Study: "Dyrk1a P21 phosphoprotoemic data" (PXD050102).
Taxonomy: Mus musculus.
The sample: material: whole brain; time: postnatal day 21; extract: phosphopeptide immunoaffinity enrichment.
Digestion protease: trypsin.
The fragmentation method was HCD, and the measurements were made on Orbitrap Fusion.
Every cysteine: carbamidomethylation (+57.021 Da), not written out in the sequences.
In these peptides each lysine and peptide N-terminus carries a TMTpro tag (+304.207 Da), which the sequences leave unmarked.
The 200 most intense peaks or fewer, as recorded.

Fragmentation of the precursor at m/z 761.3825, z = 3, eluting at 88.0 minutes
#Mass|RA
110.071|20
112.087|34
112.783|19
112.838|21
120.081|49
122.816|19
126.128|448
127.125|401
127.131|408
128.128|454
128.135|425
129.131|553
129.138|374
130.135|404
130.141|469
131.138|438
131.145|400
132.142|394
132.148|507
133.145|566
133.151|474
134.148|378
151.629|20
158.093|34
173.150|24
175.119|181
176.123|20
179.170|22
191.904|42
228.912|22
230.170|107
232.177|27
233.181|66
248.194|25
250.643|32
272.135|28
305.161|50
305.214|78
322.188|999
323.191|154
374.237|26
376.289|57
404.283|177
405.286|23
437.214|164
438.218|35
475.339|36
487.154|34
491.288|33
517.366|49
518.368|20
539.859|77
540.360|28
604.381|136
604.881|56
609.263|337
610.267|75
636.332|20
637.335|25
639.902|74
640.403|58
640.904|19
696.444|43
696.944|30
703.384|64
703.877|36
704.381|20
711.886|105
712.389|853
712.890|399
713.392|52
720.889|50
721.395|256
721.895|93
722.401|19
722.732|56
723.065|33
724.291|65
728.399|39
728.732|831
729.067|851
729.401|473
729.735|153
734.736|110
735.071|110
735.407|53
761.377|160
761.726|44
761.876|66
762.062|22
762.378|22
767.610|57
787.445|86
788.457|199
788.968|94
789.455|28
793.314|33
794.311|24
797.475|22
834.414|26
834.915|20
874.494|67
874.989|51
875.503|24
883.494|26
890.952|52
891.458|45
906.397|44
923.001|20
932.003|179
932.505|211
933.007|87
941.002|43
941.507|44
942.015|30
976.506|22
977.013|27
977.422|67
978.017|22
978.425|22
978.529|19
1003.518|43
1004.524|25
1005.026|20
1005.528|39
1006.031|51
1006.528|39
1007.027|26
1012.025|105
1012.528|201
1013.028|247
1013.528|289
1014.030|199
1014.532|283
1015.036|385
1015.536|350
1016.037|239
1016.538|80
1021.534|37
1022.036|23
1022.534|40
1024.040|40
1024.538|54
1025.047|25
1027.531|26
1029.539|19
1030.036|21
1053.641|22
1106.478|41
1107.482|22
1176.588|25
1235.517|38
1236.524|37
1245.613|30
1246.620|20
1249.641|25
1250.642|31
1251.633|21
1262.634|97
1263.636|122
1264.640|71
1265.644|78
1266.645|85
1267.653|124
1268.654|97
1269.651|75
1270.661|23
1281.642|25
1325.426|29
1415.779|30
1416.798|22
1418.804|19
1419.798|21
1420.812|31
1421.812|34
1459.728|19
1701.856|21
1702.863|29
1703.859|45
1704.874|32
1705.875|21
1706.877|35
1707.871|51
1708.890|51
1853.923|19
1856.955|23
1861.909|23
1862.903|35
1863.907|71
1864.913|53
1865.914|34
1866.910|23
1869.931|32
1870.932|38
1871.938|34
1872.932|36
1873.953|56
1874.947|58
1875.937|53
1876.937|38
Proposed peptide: VLKEEALS(+79.97)DGDDFR, probability 90%
Calculated mass: 2281.1488 Da; Precursor mass error: -10.1 ppm; Explained intensity: 60%; Bonds covered: 12 of 13; Protein match: DNA repair protein complementing XP-C cells homolog (Xpc, P51612); Location: 86-99; Species: Mus musculus; Measured neutral mass: 2281.126 Da
Peak annotations:
322.188,y(2)
729.067,precursor-H3PO4+++ M+1
728.732,precursor-H3PO4+++
133.145,tag reporter
129.131,tag reporter
132.148,tag reporter
133.151,tag reporter
729.401,precursor-H3PO4+++ M+2
130.141,tag reporter
128.128,tag reporter
126.128,tag reporter
131.138,tag reporter
128.135,tag reporter
127.131,tag reporter
130.135,tag reporter
127.125,tag reporter
131.145,tag reporter
132.142,tag reporter
134.148,tag reporter
129.138,tag reporter
609.263,y(5)
932.505,b(12)-H3PO4++ M+1
175.119,y(1)
932.003,b(12)-H3PO4++
404.283,b(1)
437.214,y(3)
323.191,y(2) M+1
729.735,precursor-H3PO4+++ M+3
604.381,b(5)++
933.007,b(12)-H3PO4++ M+2
305.214,whole tag
539.859,b(4)++
610.267,y(5) M+1
639.902,b(6)++
874.494,b(11)-H3PO4++
724.291,y(6)
640.403,b(6)++ M+1
376.289,a(1)
604.881,b(5)++ M+1
890.952,y(13)-H3PO4++
874.989,b(11)-H3PO4++ M+1
305.161,y(2)-NH3
120.081,immonium F
517.366,b(2)
891.458,y(13)-H3PO4++ M+1
906.397,y(8)-H3PO4
696.444,b(7)++
1106.478,y(10)-H3PO4
1235.517,y(11)-H3PO4
1236.524,y(11)-H3PO4 M+1
475.339,b(3)++
438.218,y(3) M+1
112.087,immonium R-NH3
158.093,y(1)-NH3
793.314,y(7)-H3PO4
696.944,b(7)++ M+1
540.360,b(4)++ M+1
834.414,y(12)-H3PO4++
794.311,y(7)-H3PO4 M+1
405.286,b(1) M+1
1107.482,y(10)-H3PO4 M+1
834.915,y(12)-H3PO4++ M+1
176.123,y(1) M+1
518.368,b(2) M+1
640.904,b(6)++ M+2